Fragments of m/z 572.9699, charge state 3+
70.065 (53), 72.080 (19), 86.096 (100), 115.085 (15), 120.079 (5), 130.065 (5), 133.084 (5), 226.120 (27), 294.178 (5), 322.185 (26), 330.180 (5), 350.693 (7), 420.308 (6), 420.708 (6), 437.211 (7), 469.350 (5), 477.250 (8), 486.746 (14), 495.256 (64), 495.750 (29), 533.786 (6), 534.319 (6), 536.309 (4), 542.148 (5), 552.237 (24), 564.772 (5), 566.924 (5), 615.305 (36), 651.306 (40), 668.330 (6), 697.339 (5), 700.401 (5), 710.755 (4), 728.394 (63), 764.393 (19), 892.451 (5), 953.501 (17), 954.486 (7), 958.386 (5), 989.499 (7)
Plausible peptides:
- LRTDEIPQIVN(deam)DFR (99%)
PTMs: deamidation on N11; Chemical formula: C75H121N21O25; Precursor error: +2.1 ppm; Share of listed intensity explained: 75%; Neutral mass: 1715.888 Da; Residues whose order the peaks leave open: L1-E5, F13-R14
Annotation: 70.065 -> imm(P), 72.080 -> imm(V), 86.096 -> imm(L/I), 120.079 -> imm(F), 322.185 -> y2, 437.211 -> y3, 477.250 -> b8²⁺, 486.746 -> y8-NH3²⁺, 495.256 -> y8²⁺, 533.786 -> b9²⁺, 552.237 -> y4, 615.305 -> b5, 651.306 -> y5, 728.394 -> b6, 764.393 -> y6, 892.451 -> y7, 953.501 -> b8, 989.499 -> y8

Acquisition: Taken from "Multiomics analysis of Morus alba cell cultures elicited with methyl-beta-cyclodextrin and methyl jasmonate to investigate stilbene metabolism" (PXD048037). In terms of species, the sample is from Morus alba. The sample: material: suspension culture cells; extract: total protein, phenol extraction, tryptic digest; time: 72 h. Protease for the digest: trypsin. Spectra were recorded on 6550 iFunnel Q-TOF LC/MS using CID fragmentation.